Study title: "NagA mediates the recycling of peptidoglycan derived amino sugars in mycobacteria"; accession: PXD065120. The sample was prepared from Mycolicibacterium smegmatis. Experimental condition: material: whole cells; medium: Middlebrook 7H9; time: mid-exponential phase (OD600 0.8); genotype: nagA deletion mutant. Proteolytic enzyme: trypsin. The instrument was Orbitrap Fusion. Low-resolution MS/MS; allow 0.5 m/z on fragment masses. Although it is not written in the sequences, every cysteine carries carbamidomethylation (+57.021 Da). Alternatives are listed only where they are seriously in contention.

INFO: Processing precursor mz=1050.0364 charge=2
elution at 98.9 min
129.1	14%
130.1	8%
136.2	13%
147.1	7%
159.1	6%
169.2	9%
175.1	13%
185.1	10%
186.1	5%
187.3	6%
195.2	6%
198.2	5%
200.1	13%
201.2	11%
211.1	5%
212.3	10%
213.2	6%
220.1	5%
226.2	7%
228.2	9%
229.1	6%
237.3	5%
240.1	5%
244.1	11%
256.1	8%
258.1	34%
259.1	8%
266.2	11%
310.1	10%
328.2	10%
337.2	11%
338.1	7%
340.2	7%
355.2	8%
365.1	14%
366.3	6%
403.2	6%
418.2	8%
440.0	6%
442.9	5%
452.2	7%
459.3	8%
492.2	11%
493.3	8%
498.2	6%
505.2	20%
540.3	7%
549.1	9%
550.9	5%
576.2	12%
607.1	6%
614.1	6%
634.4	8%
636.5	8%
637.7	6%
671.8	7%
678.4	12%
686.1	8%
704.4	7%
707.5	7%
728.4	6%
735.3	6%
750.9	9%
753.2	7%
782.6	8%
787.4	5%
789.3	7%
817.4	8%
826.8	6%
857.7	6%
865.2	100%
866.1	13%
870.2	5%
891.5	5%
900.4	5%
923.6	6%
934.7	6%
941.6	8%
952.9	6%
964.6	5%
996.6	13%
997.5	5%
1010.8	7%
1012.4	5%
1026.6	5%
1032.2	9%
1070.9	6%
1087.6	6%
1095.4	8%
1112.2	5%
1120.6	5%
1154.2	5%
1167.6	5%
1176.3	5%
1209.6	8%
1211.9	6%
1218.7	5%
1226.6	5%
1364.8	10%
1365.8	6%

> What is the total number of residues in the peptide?
Peptide length = 21 residues.

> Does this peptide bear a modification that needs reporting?
Negative.

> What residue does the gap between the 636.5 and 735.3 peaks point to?
gap=98.8; residue=valine (V); residue mass=99.1

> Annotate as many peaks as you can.
147.1 [y(1) +K] | 505.2 [y(5)] | 576.2 [y(6) +A] | 704.4 [y(7) +Q] | 996.6 [y(9) +EY] | 1095.4 [y(10) +V] | 1364.8 [y(13) +GVL] | 865.2 [y(17)(2+)] | 258.1 [b(3) +AAD] | 636.5 [b(7)] | 735.3 [b(8) +V] | 891.5 [b(10) +GV] | 129.1 [y(1)-18] | 244.1 [y(2)-18] | 240.1 [b(3)-18] | 707.5 [a(8)] | 136.2 [Y immonium] | 997.5 [y(9) 13C] | 1365.8 [y(13) 13C]

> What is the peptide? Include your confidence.
AADLPPAVGVLVEYQAGDADK
Probability correct: 0.99

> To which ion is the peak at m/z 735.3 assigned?
Peak m/z 735.3 -> b(8): the first 8 residues (AADLPPAV), charge 1+.

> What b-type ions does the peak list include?
b3, b7, b8 and b10.

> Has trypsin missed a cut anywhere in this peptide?
No missed cleavages.

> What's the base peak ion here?
The annotation at m/z 865.2 is y(17)(2+), which stands for the last 17 residues (PPAVGVLVEYQAGDADK), charge 2+.